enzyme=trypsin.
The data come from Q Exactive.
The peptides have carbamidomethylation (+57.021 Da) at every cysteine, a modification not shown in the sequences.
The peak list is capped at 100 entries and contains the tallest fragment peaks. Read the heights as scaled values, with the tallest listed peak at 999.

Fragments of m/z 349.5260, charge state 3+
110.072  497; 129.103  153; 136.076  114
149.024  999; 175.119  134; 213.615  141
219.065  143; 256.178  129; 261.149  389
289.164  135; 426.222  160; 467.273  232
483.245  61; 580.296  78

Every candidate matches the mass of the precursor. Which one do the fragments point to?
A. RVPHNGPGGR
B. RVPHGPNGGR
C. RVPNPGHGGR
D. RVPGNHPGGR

C
Per candidate, the matched b and y ions number 3 for A, 3 for B, 8 for C and 3 for D.

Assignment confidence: near certain
Explained peaks: 175.119 -> y1; 289.164 -> y3; 426.222 -> y4; 213.615 -> y4++; 483.245 -> y5; 580.296 -> y6; 256.178 -> b2; 467.273 -> b4; 110.072 -> imm. H